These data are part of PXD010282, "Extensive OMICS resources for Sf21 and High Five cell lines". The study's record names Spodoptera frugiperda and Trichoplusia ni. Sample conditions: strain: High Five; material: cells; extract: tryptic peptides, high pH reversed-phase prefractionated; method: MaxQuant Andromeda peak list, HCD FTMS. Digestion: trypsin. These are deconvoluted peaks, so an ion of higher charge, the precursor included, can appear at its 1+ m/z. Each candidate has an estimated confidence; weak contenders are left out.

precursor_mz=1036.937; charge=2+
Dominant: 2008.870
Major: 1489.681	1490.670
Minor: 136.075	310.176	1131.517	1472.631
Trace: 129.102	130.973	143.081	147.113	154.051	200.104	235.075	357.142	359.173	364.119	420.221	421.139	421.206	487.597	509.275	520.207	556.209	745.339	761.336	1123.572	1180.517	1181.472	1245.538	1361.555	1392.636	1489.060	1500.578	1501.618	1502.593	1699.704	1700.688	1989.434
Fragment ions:
147.113  y1+
310.176  y2+
509.275  y4+
761.336  y6+
1131.517  y9+
1245.538  y10+
1392.636  y11+
1489.681  y12+
745.339  y12++
235.075  b2+
364.119  b3+
421.139  b4+
129.102  y1-H2O+
420.221  y3-H2O+
421.206  y3-NH3+
1472.631  y12-NH3+
357.142  b4-CH4SO+
520.207  b5-CH4SO+
1699.704  b15-CH4SO+
200.104  internal-AQ
359.173  internal-PFN
136.075  Y immonium
Candidate sequences:
1. SM(+15.99)EGYPFNPC(+57.02)LTEAQYK + a sodium ion in place of a proton (+21.982 Da) (site open) [probable]
Observed mass: 2071.859 Da